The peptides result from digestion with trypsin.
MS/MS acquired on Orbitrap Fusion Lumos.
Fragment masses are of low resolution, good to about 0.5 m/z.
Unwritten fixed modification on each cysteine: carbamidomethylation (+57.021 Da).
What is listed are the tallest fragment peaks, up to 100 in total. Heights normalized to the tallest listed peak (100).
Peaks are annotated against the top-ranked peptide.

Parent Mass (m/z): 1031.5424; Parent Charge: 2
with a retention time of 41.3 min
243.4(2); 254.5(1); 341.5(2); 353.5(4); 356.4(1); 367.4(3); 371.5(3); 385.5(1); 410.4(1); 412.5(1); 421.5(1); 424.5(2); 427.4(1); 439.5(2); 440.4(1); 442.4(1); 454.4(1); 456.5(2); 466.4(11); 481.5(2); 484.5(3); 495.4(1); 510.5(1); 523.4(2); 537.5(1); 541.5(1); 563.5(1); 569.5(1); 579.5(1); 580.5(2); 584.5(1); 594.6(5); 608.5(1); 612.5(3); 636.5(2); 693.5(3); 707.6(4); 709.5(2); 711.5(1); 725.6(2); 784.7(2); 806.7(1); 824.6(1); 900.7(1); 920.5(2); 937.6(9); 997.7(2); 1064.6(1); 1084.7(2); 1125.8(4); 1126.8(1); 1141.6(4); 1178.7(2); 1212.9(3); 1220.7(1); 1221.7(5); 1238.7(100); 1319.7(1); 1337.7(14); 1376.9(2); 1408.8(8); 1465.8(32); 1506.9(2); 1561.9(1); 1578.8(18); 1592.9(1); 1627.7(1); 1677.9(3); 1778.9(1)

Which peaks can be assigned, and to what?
[(709.5, "y6+"), (937.6, "y8+"), (1084.7, "y9+"), (1141.6, "y10+"), (1238.7, "y11+"), (1337.7, "y12+"), (1408.8, "y13+"), (1465.8, "y14+"), (1578.8, "y15+"), (1677.9, "y16+"), (484.5, "b5+"), (725.6, "b8+"), (1125.8, "b12+"), (1221.7, "y11-NH3+"), (367.4, "b4-H2O+"), (580.5, "b6-NH3+"), (707.6, "b8-H2O+"), (466.4, "b5-H2O+ or y3+"), (1126.8, "b12+ isotope")]

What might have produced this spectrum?
- IGLTVLGAVPGFPMGADQYR - very high, 99%

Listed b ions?
b5, b8 and b12.

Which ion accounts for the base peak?
The peak at m/z 1238.7 comes from y11+, that is, the last 11 residues (PGFPMGADQYR), charge 1+.

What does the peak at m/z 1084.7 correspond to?
The signal at m/z 1084.7 is annotated y9+: the last 9 residues (FPMGADQYR), charge 1+.